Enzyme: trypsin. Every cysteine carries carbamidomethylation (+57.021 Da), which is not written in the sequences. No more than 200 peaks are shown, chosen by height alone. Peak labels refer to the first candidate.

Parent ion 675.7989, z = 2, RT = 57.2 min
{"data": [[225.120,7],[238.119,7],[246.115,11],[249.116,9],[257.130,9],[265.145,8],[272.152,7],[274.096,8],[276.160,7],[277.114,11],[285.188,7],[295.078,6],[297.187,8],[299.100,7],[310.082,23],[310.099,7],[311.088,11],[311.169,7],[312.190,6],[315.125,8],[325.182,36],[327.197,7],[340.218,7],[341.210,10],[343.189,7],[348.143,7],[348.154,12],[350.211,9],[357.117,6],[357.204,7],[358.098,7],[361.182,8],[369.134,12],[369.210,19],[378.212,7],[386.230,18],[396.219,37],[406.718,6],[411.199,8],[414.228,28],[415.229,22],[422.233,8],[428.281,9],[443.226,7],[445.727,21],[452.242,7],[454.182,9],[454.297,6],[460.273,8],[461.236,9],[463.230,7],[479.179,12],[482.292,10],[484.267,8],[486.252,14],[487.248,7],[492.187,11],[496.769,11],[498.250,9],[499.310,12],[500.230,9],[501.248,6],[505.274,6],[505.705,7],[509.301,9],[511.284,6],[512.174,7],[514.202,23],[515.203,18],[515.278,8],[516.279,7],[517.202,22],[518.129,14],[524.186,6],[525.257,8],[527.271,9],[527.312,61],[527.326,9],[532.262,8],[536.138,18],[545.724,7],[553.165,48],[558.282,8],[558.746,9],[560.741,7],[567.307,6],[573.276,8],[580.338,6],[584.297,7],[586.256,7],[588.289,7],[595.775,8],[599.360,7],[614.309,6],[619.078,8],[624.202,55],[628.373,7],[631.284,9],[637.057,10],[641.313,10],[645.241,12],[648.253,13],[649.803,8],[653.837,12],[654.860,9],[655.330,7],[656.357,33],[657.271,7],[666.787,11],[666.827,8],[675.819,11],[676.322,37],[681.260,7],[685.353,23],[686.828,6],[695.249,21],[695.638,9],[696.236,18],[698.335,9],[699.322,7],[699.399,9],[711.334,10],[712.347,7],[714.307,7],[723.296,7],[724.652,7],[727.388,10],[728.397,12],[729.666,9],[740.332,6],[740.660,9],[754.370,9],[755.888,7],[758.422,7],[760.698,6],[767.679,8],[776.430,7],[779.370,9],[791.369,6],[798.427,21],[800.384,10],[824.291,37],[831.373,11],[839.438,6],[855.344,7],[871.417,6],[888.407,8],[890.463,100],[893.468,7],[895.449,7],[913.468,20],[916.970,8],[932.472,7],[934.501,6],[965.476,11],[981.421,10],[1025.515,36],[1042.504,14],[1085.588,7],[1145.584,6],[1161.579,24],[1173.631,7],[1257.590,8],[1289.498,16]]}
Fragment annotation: 624.202 [y(5)]; 553.165 [y(4)]; 396.219 [b(5)-H2O]; 824.291 [y(7)]; 325.182 [b(4)-H2O]; 656.357 [b(7)]; 414.228 [b(5)]; 310.082 [y(2)]; 695.249 [y(6)]; 798.427 [b(9)]; 913.468 [b(10)]; 536.138 [y(4)-NH3]; 666.787 [precursor-H2O++]; 311.088 [y(2) isotope]; 727.388 [b(8)]; 509.301 [b(6)-H2O]; 527.326 [b(6)]; 699.399 [a(8)]; 315.125 [internal-ADQ]; 895.449 [b(10)-H2O]; 343.189 [b(4)]
Match: GLTAAIEAADQMC
Probability: 0.99
Close rivals: none found
Theoretical neutral mass: 1349.5955 Da | Neutral mass: 1349.583 Da